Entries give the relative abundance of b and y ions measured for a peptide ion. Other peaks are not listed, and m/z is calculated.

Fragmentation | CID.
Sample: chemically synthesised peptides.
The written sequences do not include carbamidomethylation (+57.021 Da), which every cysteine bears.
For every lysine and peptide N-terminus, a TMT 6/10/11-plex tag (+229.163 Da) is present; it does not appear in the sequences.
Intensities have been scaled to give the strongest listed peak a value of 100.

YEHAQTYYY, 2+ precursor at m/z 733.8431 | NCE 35
mass=345.145 | abundance=11 | annotation=y(2)
mass=365.690 | abundance=2 | annotation=b(4)^2
mass=393.234 | abundance=2 | annotation=b(1)
mass=429.719 | abundance=23 | annotation=b(5)^2
mass=480.243 | abundance=34 | annotation=b(6)^2
mass=508.208 | abundance=3 | annotation=y(3)
mass=522.276 | abundance=4 | annotation=b(2)
mass=561.775 | abundance=82 | annotation=b(7)^2
mass=609.255 | abundance=3 | annotation=y(4)
mass=643.306 | abundance=100 | annotation=b(8)^2
mass=659.335 | abundance=16 | annotation=b(3)
mass=808.351 | abundance=1 | annotation=y(6)
mass=858.431 | abundance=19 | annotation=b(5)
mass=945.410 | abundance=2 | annotation=y(7)
mass=959.478 | abundance=13 | annotation=b(6)
mass=1122.542 | abundance=12 | annotation=b(7)

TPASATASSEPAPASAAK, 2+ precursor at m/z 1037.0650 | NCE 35
mass=331.218 | abundance=6 | annotation=b(1)
mass=376.276 | abundance=8 | annotation=y(1)
mass=447.313 | abundance=8 | annotation=y(2)
mass=499.308 | abundance=5 | annotation=b(3)
mass=518.350 | abundance=5 | annotation=y(3)
mass=586.340 | abundance=8 | annotation=b(4)
mass=605.382 | abundance=10 | annotation=y(4)
mass=657.377 | abundance=8 | annotation=b(5)
mass=658.356 | abundance=2 | annotation=y(12)^2
mass=676.419 | abundance=2 | annotation=y(5)
mass=758.425 | abundance=12 | annotation=b(6)
mass=773.472 | abundance=46 | annotation=y(6)
mass=829.462 | abundance=15 | annotation=b(7)
mass=844.509 | abundance=5 | annotation=y(7)
mass=871.960 | abundance=5 | annotation=y(17)^2
mass=916.494 | abundance=13 | annotation=b(8)
mass=941.562 | abundance=100 | annotation=y(8)
mass=1003.526 | abundance=9 | annotation=b(9)
mass=1070.604 | abundance=9 | annotation=y(9)
mass=1132.568 | abundance=47 | annotation=b(10)
mass=1157.636 | abundance=16 | annotation=y(10)
mass=1229.621 | abundance=3 | annotation=b(11)
mass=1244.668 | abundance=22 | annotation=y(11)
mass=1300.658 | abundance=17 | annotation=b(12)
mass=1315.706 | abundance=13 | annotation=y(12)
mass=1416.753 | abundance=12 | annotation=y(13)
mass=1468.748 | abundance=3 | annotation=b(14)
mass=1487.790 | abundance=5 | annotation=y(14)
mass=1555.780 | abundance=2 | annotation=b(15)
mass=1574.822 | abundance=4 | annotation=y(15)
mass=1626.817 | abundance=3 | annotation=b(16)
mass=1697.854 | abundance=5 | annotation=b(17)
mass=1742.912 | abundance=17 | annotation=y(17)

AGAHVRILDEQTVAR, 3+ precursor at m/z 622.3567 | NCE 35
mass=283.666 | abundance=4 | annotation=b(4)^2
mass=301.207 | abundance=1 | annotation=b(1)
mass=333.200 | abundance=1 | annotation=b(5)^2
mass=345.224 | abundance=1 | annotation=y(3)
mass=411.251 | abundance=7 | annotation=b(6)^2
mass=429.266 | abundance=5 | annotation=b(3)
mass=446.272 | abundance=3 | annotation=y(4)
mass=467.793 | abundance=2 | annotation=b(7)^2
mass=524.335 | abundance=5 | annotation=b(8)^2
mass=566.325 | abundance=7 | annotation=b(4)
mass=574.331 | abundance=9 | annotation=y(5)
mass=581.848 | abundance=100 | annotation=b(9)^2
mass=600.838 | abundance=24 | annotation=y(10)^2
mass=646.370 | abundance=10 | annotation=b(10)^2
mass=650.373 | abundance=2 | annotation=y(11)^2
mass=665.393 | abundance=3 | annotation=b(5)
mass=703.373 | abundance=42 | annotation=y(6)
mass=710.399 | abundance=8 | annotation=b(11)^2
mass=718.902 | abundance=2 | annotation=y(12)^2
mass=760.923 | abundance=11 | annotation=b(12)^2
mass=782.931 | abundance=5 | annotation=y(14)^2
mass=810.457 | abundance=9 | annotation=b(13)^2
mass=818.400 | abundance=10 | annotation=y(7)
mass=845.976 | abundance=10 | annotation=b(14)^2
mass=931.484 | abundance=4 | annotation=y(8)
mass=1044.568 | abundance=5 | annotation=y(9)

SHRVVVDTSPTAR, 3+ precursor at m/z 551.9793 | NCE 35
mass=175.119 | abundance=5 | annotation=y(1)
mass=305.685 | abundance=11 | annotation=b(3)^2
mass=317.202 | abundance=2 | annotation=b(1)
mass=347.204 | abundance=21 | annotation=y(3)
mass=355.219 | abundance=5 | annotation=b(4)^2
mass=404.753 | abundance=11 | annotation=b(5)^2
mass=444.257 | abundance=8 | annotation=y(4)
mass=454.261 | abundance=12 | annotation=b(2)
mass=511.801 | abundance=100 | annotation=b(7)^2
mass=531.289 | abundance=11 | annotation=y(5)
mass=562.325 | abundance=3 | annotation=b(8)^2
mass=600.838 | abundance=2 | annotation=y(11)^2
mass=605.841 | abundance=13 | annotation=b(9)^2
mass=632.336 | abundance=73 | annotation=y(6)
mass=654.367 | abundance=2 | annotation=b(10)^2
mass=669.368 | abundance=5 | annotation=y(12)^2
mass=704.891 | abundance=13 | annotation=b(11)^2
mass=709.431 | abundance=1 | annotation=b(4)
mass=740.409 | abundance=22 | annotation=b(12)^2
mass=747.363 | abundance=16 | annotation=y(7)
mass=808.499 | abundance=1 | annotation=b(5)
mass=846.432 | abundance=11 | annotation=y(8)
mass=945.500 | abundance=5 | annotation=y(9)
mass=1044.568 | abundance=5 | annotation=y(10)

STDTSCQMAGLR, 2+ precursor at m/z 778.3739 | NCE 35
mass=317.202 | abundance=6 | annotation=b(1)
mass=345.224 | abundance=2 | annotation=y(3)
mass=416.262 | abundance=4 | annotation=y(4)
mass=418.250 | abundance=5 | annotation=b(2)
mass=461.715 | abundance=1 | annotation=y(8)^2
mass=533.277 | abundance=87 | annotation=b(3)
mass=547.302 | abundance=4 | annotation=y(5)
mass=620.276 | abundance=3 | annotation=y(11)^2
mass=634.325 | abundance=8 | annotation=b(4)
mass=675.361 | abundance=4 | annotation=y(6)
mass=721.357 | abundance=8 | annotation=b(5)
mass=835.391 | abundance=4 | annotation=y(7)
mass=881.387 | abundance=6 | annotation=b(6)
mass=922.423 | abundance=12 | annotation=y(8)
mass=1009.446 | abundance=13 | annotation=b(7)
mass=1023.471 | abundance=100 | annotation=y(9)
mass=1138.498 | abundance=8 | annotation=y(10)
mass=1140.486 | abundance=12 | annotation=b(8)
mass=1211.523 | abundance=13 | annotation=b(9)
mass=1239.546 | abundance=12 | annotation=y(11)
mass=1268.545 | abundance=9 | annotation=b(10)
mass=1381.629 | abundance=8 | annotation=b(11)

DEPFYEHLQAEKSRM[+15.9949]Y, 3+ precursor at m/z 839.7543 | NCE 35
mass=345.197 | abundance=1 | annotation=b(1)
mass=474.240 | abundance=2 | annotation=b(2)
mass=574.267 | abundance=2 | annotation=b(7)^2
mass=694.838 | abundance=1 | annotation=b(9)^2
mass=730.356 | abundance=4 | annotation=b(10)^2
mass=754.398 | abundance=2 | annotation=y(10)^2
mass=794.878 | abundance=1 | annotation=b(11)^2
mass=818.919 | abundance=100 | annotation=y(11)^2
mass=1010.467 | abundance=3 | annotation=b(6)
mass=1022.512 | abundance=3 | annotation=y(14)^2
mass=1087.033 | abundance=1 | annotation=y(15)^2
mass=1147.526 | abundance=1 | annotation=b(7)

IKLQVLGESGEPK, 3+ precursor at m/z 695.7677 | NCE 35
mass=343.254 | abundance=2 | annotation=b(1)
mass=350.760 | abundance=3 | annotation=b(2)^2
mass=376.276 | abundance=5 | annotation=y(1)
mass=407.302 | abundance=6 | annotation=b(3)^2
mass=471.331 | abundance=47 | annotation=b(4)^2
mass=473.328 | abundance=69 | annotation=y(2)
mass=520.865 | abundance=38 | annotation=b(5)^2
mass=577.407 | abundance=62 | annotation=b(6)^2
mass=602.371 | abundance=4 | annotation=y(3)
mass=605.918 | abundance=26 | annotation=b(7)^2
mass=659.393 | abundance=20 | annotation=y(4)
mass=670.439 | abundance=60 | annotation=b(8)^2
mass=700.512 | abundance=2 | annotation=b(2)
mass=713.955 | abundance=18 | annotation=b(9)^2
mass=742.466 | abundance=18 | annotation=b(10)^2
mass=746.425 | abundance=23 | annotation=y(5)
mass=806.987 | abundance=100 | annotation=b(11)^2
mass=813.596 | abundance=2 | annotation=b(3)
mass=855.514 | abundance=2 | annotation=b(12)^2
mass=872.024 | abundance=6 | annotation=y(12)^2
mass=875.467 | abundance=6 | annotation=y(6)
mass=932.489 | abundance=27 | annotation=y(7)
mass=941.655 | abundance=3 | annotation=b(4)
mass=1040.723 | abundance=5 | annotation=b(5)
mass=1045.573 | abundance=11 | annotation=y(8)
mass=1144.641 | abundance=4 | annotation=y(9)
mass=1153.807 | abundance=2 | annotation=b(6)
mass=1612.967 | abundance=1 | annotation=b(11)

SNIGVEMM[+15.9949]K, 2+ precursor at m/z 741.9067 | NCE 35
mass=544.329 | abundance=50 | annotation=b(3)
mass=700.419 | abundance=100 | annotation=b(5)
mass=829.462 | abundance=100 | annotation=b(6)
mass=939.484 | abundance=50 | annotation=y(6)

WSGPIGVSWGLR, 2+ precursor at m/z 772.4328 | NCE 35
mass=345.224 | abundance=5 | annotation=y(3)
mass=416.250 | abundance=36 | annotation=b(1)
mass=444.259 | abundance=2 | annotation=y(8)^2
mass=503.282 | abundance=27 | annotation=b(2)
mass=521.296 | abundance=2 | annotation=y(10)^2
mass=531.304 | abundance=11 | annotation=y(4)
mass=560.303 | abundance=21 | annotation=b(3)
mass=618.336 | abundance=17 | annotation=y(5)
mass=657.356 | abundance=8 | annotation=b(4)
mass=717.404 | abundance=7 | annotation=y(6)
mass=827.461 | abundance=24 | annotation=b(6)
mass=887.510 | abundance=2 | annotation=y(8)
mass=926.530 | abundance=37 | annotation=b(7)
mass=984.562 | abundance=35 | annotation=y(9)
mass=1013.562 | abundance=21 | annotation=b(8)
mass=1041.584 | abundance=45 | annotation=y(10)
mass=1128.616 | abundance=100 | annotation=y(11)
mass=1199.641 | abundance=8 | annotation=b(9)
mass=1256.662 | abundance=12 | annotation=b(10)
mass=1369.747 | abundance=13 | annotation=b(11)

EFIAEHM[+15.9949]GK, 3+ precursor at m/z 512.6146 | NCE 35
mass=290.670 | abundance=5 | annotation=y(3)^2
mass=359.213 | abundance=49 | annotation=b(1)
mass=376.276 | abundance=12 | annotation=y(1)
mass=423.721 | abundance=3 | annotation=y(5)^2
mass=433.297 | abundance=100 | annotation=y(2)
mass=459.239 | abundance=5 | annotation=y(6)^2
mass=478.756 | abundance=85 | annotation=b(6)^2
mass=515.781 | abundance=3 | annotation=y(7)^2
mass=552.273 | abundance=35 | annotation=b(7)^2
mass=580.333 | abundance=51 | annotation=y(3)
mass=589.315 | abundance=4 | annotation=y(8)^2
mass=619.365 | abundance=16 | annotation=b(3)
mass=690.402 | abundance=38 | annotation=b(4)
mass=717.392 | abundance=3 | annotation=y(4)
mass=819.445 | abundance=87 | annotation=b(5)
mass=956.504 | abundance=4 | annotation=b(6)

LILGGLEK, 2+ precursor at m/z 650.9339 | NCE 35
mass=343.254 | abundance=62 | annotation=b(1)
mass=376.276 | abundance=30 | annotation=y(1)
mass=456.338 | abundance=73 | annotation=b(2)
mass=505.318 | abundance=19 | annotation=y(2)
mass=569.422 | abundance=59 | annotation=b(3)
mass=618.402 | abundance=9 | annotation=y(3)
mass=626.444 | abundance=21 | annotation=b(4)
mass=675.424 | abundance=27 | annotation=y(4)
mass=683.465 | abundance=11 | annotation=b(5)
mass=732.445 | abundance=100 | annotation=y(5)
mass=796.549 | abundance=14 | annotation=b(6)
mass=845.529 | abundance=87 | annotation=y(6)
mass=925.592 | abundance=25 | annotation=b(7)
mass=958.613 | abundance=64 | annotation=y(7)

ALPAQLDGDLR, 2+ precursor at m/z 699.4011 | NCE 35
mass=288.203 | abundance=87 | annotation=y(2)
mass=301.207 | abundance=22 | annotation=b(1)
mass=414.291 | abundance=32 | annotation=b(2)
mass=460.251 | abundance=27 | annotation=y(4)
mass=511.344 | abundance=1 | annotation=b(3)
mass=549.301 | abundance=1 | annotation=y(10)^2
mass=575.278 | abundance=2 | annotation=y(5)
mass=582.381 | abundance=5 | annotation=b(4)
mass=688.362 | abundance=1 | annotation=y(6)
mass=710.440 | abundance=8 | annotation=b(5)
mass=816.421 | abundance=1 | annotation=y(7)
mass=823.524 | abundance=6 | annotation=b(6)
mass=887.458 | abundance=2 | annotation=y(8)
mass=938.551 | abundance=66 | annotation=b(7)
mass=984.511 | abundance=49 | annotation=y(9)
mass=995.572 | abundance=2 | annotation=b(8)
mass=1097.595 | abundance=10 | annotation=y(10)
mass=1110.599 | abundance=100 | annotation=b(9)
mass=1223.683 | abundance=4 | annotation=b(10)

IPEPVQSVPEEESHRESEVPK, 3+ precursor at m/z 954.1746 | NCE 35
mass=343.254 | abundance=13 | annotation=b(1)
mass=376.276 | abundance=4 | annotation=y(1)
mass=473.328 | abundance=12 | annotation=y(2)
mass=537.311 | abundance=1 | annotation=y(7)^2
mass=569.350 | abundance=6 | annotation=b(3)
mass=572.397 | abundance=5 | annotation=y(3)
mass=605.841 | abundance=2 | annotation=y(8)^2
mass=649.357 | abundance=6 | annotation=y(9)^2
mass=713.878 | abundance=5 | annotation=y(10)^2
mass=765.471 | abundance=4 | annotation=b(5)
mass=778.399 | abundance=6 | annotation=y(11)^2
mass=788.472 | abundance=2 | annotation=y(5)
mass=842.921 | abundance=1 | annotation=y(12)^2
mass=891.447 | abundance=18 | annotation=y(13)^2
mass=893.529 | abundance=1 | annotation=b(6)
mass=894.454 | abundance=1 | annotation=b(14)^2
mass=917.514 | abundance=3 | annotation=y(6)
mass=940.981 | abundance=1 | annotation=y(14)^2
mass=980.561 | abundance=1 | annotation=b(7)
mass=984.497 | abundance=4 | annotation=y(15)^2
mass=1048.526 | abundance=3 | annotation=y(16)^2
mass=1079.630 | abundance=3 | annotation=b(8)
mass=1080.542 | abundance=2 | annotation=b(17)^2
mass=1098.061 | abundance=1 | annotation=y(17)^2
mass=1145.063 | abundance=8 | annotation=b(18)^2
mass=1146.587 | abundance=12 | annotation=y(18)^2
mass=1194.598 | abundance=10 | annotation=b(19)^2
mass=1210.674 | abundance=2 | annotation=y(8)
mass=1243.124 | abundance=1 | annotation=b(20)^2
mass=1259.635 | abundance=100 | annotation=y(20)^2
mass=1297.706 | abundance=1 | annotation=y(9)
mass=1305.725 | abundance=2 | annotation=b(10)
mass=1434.768 | abundance=1 | annotation=b(11)
mass=1563.810 | abundance=1 | annotation=b(12)
mass=1781.887 | abundance=3 | annotation=y(13)